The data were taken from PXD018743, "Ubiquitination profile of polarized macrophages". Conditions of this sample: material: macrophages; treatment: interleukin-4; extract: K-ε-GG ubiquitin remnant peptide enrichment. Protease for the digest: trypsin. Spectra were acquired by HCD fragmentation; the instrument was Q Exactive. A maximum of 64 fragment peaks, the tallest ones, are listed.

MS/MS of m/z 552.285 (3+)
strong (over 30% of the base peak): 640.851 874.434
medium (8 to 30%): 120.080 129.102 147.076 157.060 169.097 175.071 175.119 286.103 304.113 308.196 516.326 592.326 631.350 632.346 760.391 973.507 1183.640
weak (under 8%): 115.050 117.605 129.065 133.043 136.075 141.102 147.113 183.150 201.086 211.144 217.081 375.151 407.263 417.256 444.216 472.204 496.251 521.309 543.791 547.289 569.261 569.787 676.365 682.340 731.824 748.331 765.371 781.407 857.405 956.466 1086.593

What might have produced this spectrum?
SSEAPPLVNEDVK[GG]R (confidence 99%)

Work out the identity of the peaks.
141.102 = int(AP-CO), 147.076 = a2, 157.060 = b2-H2O, 169.097 = int(AP), 175.071 = b2, 175.119 = y1, 183.150 = int(PL-CO), 201.086 = int(EA), 211.144 = int(PL), 217.081 = int(SE), 286.103 = b3-H2O, 304.113 = b3, 308.196 = int(PPL), 375.151 = b4, 407.263 = int(PPLV), 417.256 = y2, 472.204 = b5, 516.326 = y3, 521.309 = int(PPLVN), 543.791 = y8^2, 569.261 = b6, 592.326 = y9^2, 631.350 = y4, 632.346 = y10-NH3^2, 640.851 = y10^2, 676.365 = y11^2, 682.340 = b7, 760.391 = y5, 781.407 = b8, 857.405 = y6-NH3, 874.434 = y6, 956.466 = y7-NH3, 973.507 = y7, 1086.593 = y8, 1183.640 = y9

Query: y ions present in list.
y1, y2, y3, y4, y5, y6, y7, y8, y9, y10 and y11.

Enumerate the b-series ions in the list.
b2, b3, b4, b5, b6, b7 and b8.